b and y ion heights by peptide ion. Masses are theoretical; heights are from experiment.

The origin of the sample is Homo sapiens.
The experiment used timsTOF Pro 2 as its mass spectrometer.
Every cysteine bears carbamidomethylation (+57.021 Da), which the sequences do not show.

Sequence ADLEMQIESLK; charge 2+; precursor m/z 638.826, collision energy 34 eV
- 260.1969 [94] y2
- 300.1554 [200] b3
- 347.2289 [48] y3
- 429.1980 [184] b4
- 476.2715 [248] y4
- 560.2385 [91] b5
- 589.3555 [251] y5
- 688.2971 [31] b6
- 717.4141 [619] y6
- 801.3811 [15] b7
- 848.4546 [999] y7
- 930.4237 [48] b8
- 977.4972 [724] y8
- 1090.5813 [143] y9
- 1205.6083 [131] y10

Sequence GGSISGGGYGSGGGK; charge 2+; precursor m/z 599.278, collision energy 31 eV
- 202.0822 [5] b3
- 261.1557 [10] y3
- 315.1663 [15] b4
- 318.1772 [3] y4
- 402.1983 [12] b5
- 405.2092 [30] y5
- 459.2198 [27] b6
- 462.2307 [132] y6
- 516.2413 [9] b7
- 573.2627 [20] b8
- 625.2940 [42] y7
- 682.3155 [119] y8
- 736.3260 [14] b9
- 739.3370 [209] y9
- 793.3475 [4] b10
- 796.3584 [752] y10
- 880.3795 [22] b11
- 883.3904 [999] y11
- 937.4010 [7] b12
- 994.4225 [5] b13
- 996.4745 [54] y12
- 1051.4440 [5] b14
- 1083.5065 [15] y13

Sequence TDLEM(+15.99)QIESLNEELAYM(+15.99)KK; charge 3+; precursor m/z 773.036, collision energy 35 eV
- 217.0819 [298] b2
- 275.2078 [416] y2
- 328.6754 [784] y5 2+
- 330.1660 [631] b3
- 385.2175 [506] y6 2+
- 449.7388 [666] y7 2+
- 459.2086 [375] b4
- 514.2601 [825] y8 2+
- 571.2816 [583] y9 2+
- 585.3065 [506] y4
- 606.2440 [291] b5
- 627.8235 [777] y10 2+
- 656.3436 [999] y5
- 671.3396 [416] y11 2+
- 734.3026 [791] b6
- 735.8609 [569] y12 2+
- 769.4277 [340] y6
- 792.4029 [333] y13 2+
- 847.3866 [437] b7
- 856.4322 [513] y14 2+
- 898.4703 [409] y7
- 929.9499 [416] y15 2+
- 976.4292 [736] b8
- 994.4712 [298] y16 2+
- 1027.5128 [291] y8
- 1051.0132 [652] y17 2+
- 1063.4612 [312] b9
- 1108.5267 [166] y18 2+
- 1141.5558 [83] y9
- 1176.5453 [76] b10
- 1341.6719 [479] y11
- 1470.7145 [284] y12
- 1583.7986 [215] y13

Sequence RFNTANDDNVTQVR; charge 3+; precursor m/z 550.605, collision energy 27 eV
- 274.1874 [571] y2
- 304.1768 [341] b2
- 402.2459 [991] y3
- 410.1908 [301] b7 2+
- 418.2197 [761] b3
- 503.2936 [888] y4
- 519.2674 [516] b4
- 524.7258 [999] b9 2+
- 530.7545 [539] y9 2+
- 574.2599 [476] b10 2+
- 590.3045 [785] b5
- 602.3621 [547] y5
- 616.7969 [809] y11 2+
- 704.3475 [579] b6
- 716.4050 [380] y6
- 819.3744 [380] b7
- 831.4319 [404] y7
- 934.4013 [293] b8
- 946.4589 [389] y8
- 1048.4442 [285] b9
- 1060.5018 [436] y9
- 1147.5127 [246] b10
- 1248.5603 [285] b11

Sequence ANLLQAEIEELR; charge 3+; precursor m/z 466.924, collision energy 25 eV
- 288.2030 [966] y2
- 299.1714 [206] b3
- 412.2554 [495] b4
- 417.2456 [471] y3
- 546.2882 [974] y4
- 611.3511 [438] b6
- 659.3723 [669] y5
- 788.4149 [999] y6
- 859.4520 [850] y7
- 987.5106 [231] y8
- 1100.5946 [528] y9